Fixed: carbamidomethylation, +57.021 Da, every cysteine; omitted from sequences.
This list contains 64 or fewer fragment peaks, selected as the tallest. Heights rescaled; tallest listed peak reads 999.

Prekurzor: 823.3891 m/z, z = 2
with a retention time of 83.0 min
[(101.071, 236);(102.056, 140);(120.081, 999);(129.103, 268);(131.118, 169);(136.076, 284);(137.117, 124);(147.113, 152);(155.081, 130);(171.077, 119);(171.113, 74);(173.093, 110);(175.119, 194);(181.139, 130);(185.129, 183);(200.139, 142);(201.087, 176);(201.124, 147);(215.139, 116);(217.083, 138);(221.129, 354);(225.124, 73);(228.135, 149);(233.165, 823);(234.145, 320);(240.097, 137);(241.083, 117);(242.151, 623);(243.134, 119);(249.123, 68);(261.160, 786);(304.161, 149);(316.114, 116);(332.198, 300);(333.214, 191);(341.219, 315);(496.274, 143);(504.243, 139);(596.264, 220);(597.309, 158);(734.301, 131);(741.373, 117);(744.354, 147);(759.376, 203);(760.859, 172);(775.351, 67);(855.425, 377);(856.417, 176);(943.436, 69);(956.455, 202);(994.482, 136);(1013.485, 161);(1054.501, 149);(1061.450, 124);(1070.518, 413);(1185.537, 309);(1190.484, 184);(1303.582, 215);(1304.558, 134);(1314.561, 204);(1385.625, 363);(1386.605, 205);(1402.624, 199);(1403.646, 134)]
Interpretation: FLAEDGGTGGGSTYVSK
Confidence: confident, 99%
Error: +0.3 ppm
Observed mass: 1644.764 Da
Annotated peaks: 102.06 = imm E, 120.08 = imm F, 129.10 = y_1-H2O, 136.08 = imm Y, 147.11 = y_1, 173.09 = internal AE-CO, 185.13 = internal LA, 201.09 = internal AE, 233.17 = a_2, 234.15 = y_2, 261.16 = b_2, 316.11 = internal AED, 332.20 = b_3, 333.21 = y_3, 496.27 = y_4, 741.37 = y_7, 855.43 = y_9, 956.46 = y_10, 1013.49 = y_11, 1070.52 = y_12, 1185.54 = y_13, 1314.56 = y_14, 1385.63 = y_15

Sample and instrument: Sampled organism(s): Homo sapiens. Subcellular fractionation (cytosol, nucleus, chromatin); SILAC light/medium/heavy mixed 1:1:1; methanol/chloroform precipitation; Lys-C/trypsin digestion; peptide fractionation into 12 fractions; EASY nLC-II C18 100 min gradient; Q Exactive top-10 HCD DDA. The sample: material: cultured cells; method: SILAC triplex (light, medium, heavy), Q Exactive HCD DDA; mixed cell types: embryonic stem cells, embryonic stem cell-derived MSC, bone marrow-derived MSC; extract: nuclear protein fraction; fraction: 1. Fragmentation technique: HCD.